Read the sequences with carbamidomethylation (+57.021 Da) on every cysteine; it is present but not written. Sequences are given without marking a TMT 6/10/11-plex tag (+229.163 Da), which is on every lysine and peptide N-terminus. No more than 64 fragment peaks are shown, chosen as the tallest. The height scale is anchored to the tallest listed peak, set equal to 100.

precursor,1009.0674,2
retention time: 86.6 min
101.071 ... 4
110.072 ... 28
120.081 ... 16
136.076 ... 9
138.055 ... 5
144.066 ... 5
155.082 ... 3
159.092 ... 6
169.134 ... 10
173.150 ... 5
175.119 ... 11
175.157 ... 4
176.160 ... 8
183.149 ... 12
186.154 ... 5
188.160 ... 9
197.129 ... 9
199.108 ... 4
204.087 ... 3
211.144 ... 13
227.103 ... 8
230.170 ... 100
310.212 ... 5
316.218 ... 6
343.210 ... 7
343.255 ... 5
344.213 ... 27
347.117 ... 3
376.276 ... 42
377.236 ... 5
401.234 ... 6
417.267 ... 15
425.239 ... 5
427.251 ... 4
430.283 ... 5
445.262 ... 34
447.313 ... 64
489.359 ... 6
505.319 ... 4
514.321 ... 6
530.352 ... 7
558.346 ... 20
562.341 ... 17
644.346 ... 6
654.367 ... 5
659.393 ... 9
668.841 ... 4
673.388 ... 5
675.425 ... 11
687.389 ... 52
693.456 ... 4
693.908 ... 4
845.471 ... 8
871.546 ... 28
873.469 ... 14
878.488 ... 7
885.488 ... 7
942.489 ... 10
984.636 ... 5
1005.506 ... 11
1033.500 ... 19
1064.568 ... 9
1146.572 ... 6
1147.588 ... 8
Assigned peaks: 376.276 is y1 | 447.313 is y2 | 562.341 is y3 | 675.425 is y4 | 871.546 is y6 | 984.636 is y7 | 344.213 is b1 | 445.262 is b2 | 558.346 is b3 | 687.389 is b4 | 873.469 is b5 | 1033.500 is b6 | 430.283 is y2-NH3 | 427.251 is b2-H2O | 316.218 is a1 | 417.267 is a2 | 530.352 is a3 | 659.393 is a4 | 845.471 is a5 | 1005.506 is a6 | 169.134 is int PV-CO | 183.149 is int LP-CO | 197.129 is int PV | 211.144 is int LP | 310.212 is int LPV | 347.117 is int WC | 425.239 is int PVID | 159.092 is imm. W | 230.170 is tag ion
Leading candidate: NTLEWCLPVIDAK
Estimated probability: 99%
Molecular formula: C86[13C]8H151N19[15N]2O25S; Calculated mass: 2016.1120 Da; Explained intensity: 70%; Protein: Coatomer subunit delta (Arcn1, Q5XJY5); Residues: 436-448; Species: Mus musculus; Residues the ladder does not order: P8-V9

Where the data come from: The biological source of the sample is Mus musculus. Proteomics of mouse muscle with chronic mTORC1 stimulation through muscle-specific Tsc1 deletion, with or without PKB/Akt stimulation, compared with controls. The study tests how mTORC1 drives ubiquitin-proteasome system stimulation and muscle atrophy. Recorded for this sample: material: skeletal muscle. Digestion protease: trypsin. Acquisition instrument: Q Exactive HF.